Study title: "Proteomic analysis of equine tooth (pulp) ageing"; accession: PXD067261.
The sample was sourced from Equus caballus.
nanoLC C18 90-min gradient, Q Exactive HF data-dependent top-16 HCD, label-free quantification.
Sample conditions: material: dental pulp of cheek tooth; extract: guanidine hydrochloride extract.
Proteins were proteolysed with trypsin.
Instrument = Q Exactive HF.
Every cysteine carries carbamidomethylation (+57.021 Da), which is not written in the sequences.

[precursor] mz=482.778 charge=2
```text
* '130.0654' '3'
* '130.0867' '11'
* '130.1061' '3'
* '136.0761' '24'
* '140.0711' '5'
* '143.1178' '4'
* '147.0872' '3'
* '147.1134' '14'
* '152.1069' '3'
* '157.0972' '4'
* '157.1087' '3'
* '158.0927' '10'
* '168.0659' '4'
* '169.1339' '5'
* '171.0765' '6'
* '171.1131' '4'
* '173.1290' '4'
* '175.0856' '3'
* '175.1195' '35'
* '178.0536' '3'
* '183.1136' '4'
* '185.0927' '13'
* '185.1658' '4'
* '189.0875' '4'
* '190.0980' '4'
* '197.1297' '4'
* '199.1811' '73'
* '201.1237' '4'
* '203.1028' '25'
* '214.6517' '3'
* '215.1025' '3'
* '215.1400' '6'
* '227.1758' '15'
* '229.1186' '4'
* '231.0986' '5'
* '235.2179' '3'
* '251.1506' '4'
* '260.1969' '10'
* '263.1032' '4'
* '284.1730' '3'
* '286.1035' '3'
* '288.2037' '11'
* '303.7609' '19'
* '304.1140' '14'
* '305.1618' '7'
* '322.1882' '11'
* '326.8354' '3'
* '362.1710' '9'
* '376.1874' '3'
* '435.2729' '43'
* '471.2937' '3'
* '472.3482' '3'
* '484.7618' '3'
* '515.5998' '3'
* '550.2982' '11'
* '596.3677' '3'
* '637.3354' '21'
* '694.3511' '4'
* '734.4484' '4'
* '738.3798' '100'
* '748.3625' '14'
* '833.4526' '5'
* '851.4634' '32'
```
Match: ILTSDLFR (secure, 99%)
Modified residues: none
Calculated monoisotopic mass: 963.5389 Da
Intensity explained: 61%
Peaks accounted for:
```text
* '130.0654' '3' ?
* '130.0867' '11' ?
* '130.1061' '3' ?
* '136.0761' '24' ?
* '140.0711' '5' ?
* '143.1178' '4' ?
* '147.0872' '3' ?
* '147.1134' '14' ?
* '152.1069' '3' ?
* '157.0972' '4' ?
* '157.1087' '3' y1-H2O
* '158.0927' '10' y1-NH3
* '168.0659' '4' ?
* '169.1339' '5' ?
* '171.0765' '6' TS-H2O internal
* '171.1131' '4' ?
* '173.1290' '4' ?
* '175.0856' '3' ?
* '175.1195' '35' y1
* '178.0536' '3' ?
* '183.1136' '4' ?
* '185.0927' '13' ?
* '185.1658' '4' ?
* '189.0875' '4' TS internal
* '190.0980' '4' ?
* '197.1297' '4' LT-H2O internal
* '199.1811' '73' a2
* '201.1237' '4' DL-CO internal
* '203.1028' '25' ?
* '214.6517' '3' ?
* '215.1025' '3' ?
* '215.1400' '6' LT internal
* '227.1758' '15' b2
* '229.1186' '4' DL internal
* '231.0986' '5' ?
* '235.2179' '3' ?
* '251.1506' '4' ?
* '260.1969' '10' ?
* '263.1032' '4' ?
* '284.1730' '3' ?
* '286.1035' '3' TSD-H2O internal
* '288.2037' '11' ?
* '303.7609' '19' ?
* '304.1140' '14' TSD internal
* '305.1618' '7' y2-NH3
* '322.1882' '11' y2
* '326.8354' '3' ?
* '362.1710' '9' ?
* '376.1874' '3' DLF internal
* '435.2729' '43' y3
* '471.2937' '3' ?
* '472.3482' '3' ?
* '484.7618' '3' ?
* '515.5998' '3' ?
* '550.2982' '11' y4
* '596.3677' '3' ?
* '637.3354' '21' y5
* '694.3511' '4' ?
* '734.4484' '4' ?
* '738.3798' '100' y6
* '748.3625' '14' ?
* '833.4526' '5' y7-H2O
* '851.4634' '32' y7
```